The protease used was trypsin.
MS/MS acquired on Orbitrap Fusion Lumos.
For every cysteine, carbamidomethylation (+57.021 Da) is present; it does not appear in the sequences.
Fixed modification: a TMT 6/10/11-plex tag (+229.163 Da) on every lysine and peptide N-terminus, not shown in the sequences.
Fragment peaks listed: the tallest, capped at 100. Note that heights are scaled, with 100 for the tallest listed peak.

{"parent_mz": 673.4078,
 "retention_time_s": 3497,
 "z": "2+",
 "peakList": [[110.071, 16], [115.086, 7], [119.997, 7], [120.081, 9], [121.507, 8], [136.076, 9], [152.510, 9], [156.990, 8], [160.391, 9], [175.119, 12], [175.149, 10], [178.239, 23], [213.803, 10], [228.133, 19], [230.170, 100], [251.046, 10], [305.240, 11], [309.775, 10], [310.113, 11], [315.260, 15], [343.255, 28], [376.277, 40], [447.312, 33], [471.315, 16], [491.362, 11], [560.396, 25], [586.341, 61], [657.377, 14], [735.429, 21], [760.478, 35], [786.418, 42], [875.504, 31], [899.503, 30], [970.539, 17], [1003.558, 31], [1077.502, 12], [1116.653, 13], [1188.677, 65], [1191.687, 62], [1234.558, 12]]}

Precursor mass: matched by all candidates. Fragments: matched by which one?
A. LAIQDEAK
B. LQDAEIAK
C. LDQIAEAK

B, peptide LQDAEIAK. Matching b and y ions: 6 for A, 13 for B and 8 for C.

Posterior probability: 99%
Peak assignments: 230.17 cleaved tag, 315.26 a1, 343.26 b1, 376.28 y1, 447.31 y2, 471.32 b2, 560.40 y3, 586.34 b3, 657.38 b4, 760.48 y5, 786.42 b5, 875.50 y6, 899.50 b6, 970.54 b7, 1003.56 y7